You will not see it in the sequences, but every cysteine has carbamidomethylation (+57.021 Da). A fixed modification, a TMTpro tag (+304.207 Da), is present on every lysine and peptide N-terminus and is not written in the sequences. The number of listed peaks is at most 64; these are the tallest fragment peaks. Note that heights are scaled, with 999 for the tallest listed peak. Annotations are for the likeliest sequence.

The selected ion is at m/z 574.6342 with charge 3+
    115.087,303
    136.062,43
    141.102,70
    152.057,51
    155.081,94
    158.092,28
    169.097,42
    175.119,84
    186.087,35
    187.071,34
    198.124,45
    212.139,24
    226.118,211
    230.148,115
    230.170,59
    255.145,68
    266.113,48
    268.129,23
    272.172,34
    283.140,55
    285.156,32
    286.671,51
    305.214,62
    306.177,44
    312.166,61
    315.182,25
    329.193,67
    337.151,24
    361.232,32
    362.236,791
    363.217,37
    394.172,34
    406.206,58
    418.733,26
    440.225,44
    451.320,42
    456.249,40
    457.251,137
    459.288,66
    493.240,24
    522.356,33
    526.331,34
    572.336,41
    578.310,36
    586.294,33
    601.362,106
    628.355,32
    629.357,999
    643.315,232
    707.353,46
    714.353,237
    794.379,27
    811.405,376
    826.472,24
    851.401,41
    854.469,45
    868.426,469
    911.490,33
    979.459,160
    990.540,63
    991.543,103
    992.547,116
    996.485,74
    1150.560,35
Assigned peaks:
175.119  y1
272.172  y2
329.193  y3
457.251  y4
586.294  y5
643.315  y6
714.353  y7
811.405  y8
406.206  y8^2+
868.426  y9
996.485  y10
1150.560  y12
362.236  b1
459.288  b2
572.336  b3
629.357  b4
854.469  b6
911.490  b7
158.092  y1-17
255.145  y2-17
312.166  y3-17
440.225  y4-17
794.379  y8-17
851.401  y9-17
979.459  y10-17
990.540  b8-18
601.362  a4
826.472  a6
141.102  int PA-28
155.081  int GP
169.097  int PA
186.087  int QG
187.071  int GE
198.124  int PQ-28
226.118  int PQ
268.129  int PP(+15.99)G
283.140  int GPQ
493.240  int PP(+15.99)GPQ
305.214  cleaved tag
Candidate: GPP(+15.99)GPQGPAGEQGPR (90%)
Chemical formula: C67[13C]7H117N21[15N]2O24 | Calculated mass: 1720.8817 Da | Precursor mass error: -0.6 ppm | Bond coverage: 14 of 14 | From protein: Collagen alpha-1(II) chain (COL2A1, P02458) | Protein positions: 120-134

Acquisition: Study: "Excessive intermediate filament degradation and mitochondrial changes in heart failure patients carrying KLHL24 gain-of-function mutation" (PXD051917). The analysed material came from Homo sapiens. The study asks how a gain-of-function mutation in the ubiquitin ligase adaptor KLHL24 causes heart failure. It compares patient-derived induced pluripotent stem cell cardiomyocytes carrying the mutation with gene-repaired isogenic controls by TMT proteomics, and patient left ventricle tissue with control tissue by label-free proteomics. The proteins had been digested by trypsin. Acquired on Orbitrap Exploris 480 with HCD.